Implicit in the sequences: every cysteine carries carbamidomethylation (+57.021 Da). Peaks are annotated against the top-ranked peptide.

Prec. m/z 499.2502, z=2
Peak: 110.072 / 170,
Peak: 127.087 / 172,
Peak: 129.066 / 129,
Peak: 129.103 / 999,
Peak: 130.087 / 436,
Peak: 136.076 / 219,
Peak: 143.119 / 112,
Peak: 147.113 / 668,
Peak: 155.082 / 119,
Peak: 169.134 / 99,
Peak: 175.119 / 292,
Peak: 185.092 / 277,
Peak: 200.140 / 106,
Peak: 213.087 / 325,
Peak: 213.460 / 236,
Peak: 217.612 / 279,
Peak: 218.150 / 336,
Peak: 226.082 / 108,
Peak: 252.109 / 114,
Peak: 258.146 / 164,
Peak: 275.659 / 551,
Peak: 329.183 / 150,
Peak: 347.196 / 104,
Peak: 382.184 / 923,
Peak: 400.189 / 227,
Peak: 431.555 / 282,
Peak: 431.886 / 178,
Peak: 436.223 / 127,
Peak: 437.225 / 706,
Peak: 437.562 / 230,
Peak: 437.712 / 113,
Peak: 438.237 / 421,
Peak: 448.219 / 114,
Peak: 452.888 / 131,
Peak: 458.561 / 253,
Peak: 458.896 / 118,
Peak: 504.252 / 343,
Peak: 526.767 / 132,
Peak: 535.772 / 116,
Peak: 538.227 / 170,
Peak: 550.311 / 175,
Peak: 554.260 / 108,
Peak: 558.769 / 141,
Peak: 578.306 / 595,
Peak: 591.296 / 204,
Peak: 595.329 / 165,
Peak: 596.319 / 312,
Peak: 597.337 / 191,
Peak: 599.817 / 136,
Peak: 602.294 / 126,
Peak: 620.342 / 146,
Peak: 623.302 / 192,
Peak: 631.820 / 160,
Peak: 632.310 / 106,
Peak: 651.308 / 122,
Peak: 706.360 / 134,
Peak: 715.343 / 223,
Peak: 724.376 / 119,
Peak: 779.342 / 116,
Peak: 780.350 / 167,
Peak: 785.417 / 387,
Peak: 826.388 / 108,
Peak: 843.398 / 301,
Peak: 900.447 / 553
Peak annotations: y(1) +K = 147.113 | y(2) +A = 218.150 | y(3) +E = 347.196 | y(5) +HI = 597.337 | y(7) +ST = 785.417 | y(8) +D = 900.447 | b(2) +PD = 213.087 | b(5) +STH = 538.227 | b(6) +I = 651.308 | b(7) +E = 780.350 | y(1)-18 = 129.103 | y(1)-17 = 130.087 | y(2)-18 = 200.140 | y(3)-18 = 329.183 | a(2) = 185.092 | immonium H = 110.072
Assignment: PDSTHIEAK [99%]
Molecular formula: C42H68N12O16 | Precursor mass error: -1.8 ppm | Share of listed intensity explained: 33% | Backbone bonds with an ion: 7 of 8 | Taxon: Danio rerio | Order not shown by the fragments: S3-T4

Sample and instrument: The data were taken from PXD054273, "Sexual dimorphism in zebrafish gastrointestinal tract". Species sampled: Danio rerio. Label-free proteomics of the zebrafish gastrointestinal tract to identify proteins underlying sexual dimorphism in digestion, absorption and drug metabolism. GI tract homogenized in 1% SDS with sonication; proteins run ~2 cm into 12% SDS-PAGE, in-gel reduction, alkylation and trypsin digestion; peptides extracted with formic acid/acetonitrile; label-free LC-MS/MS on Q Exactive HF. Sample details: material: gastrointestinal tract. Protein digestion was performed with trypsin. The fragmentation method was HCD, and the measurements were made on Q Exactive HF.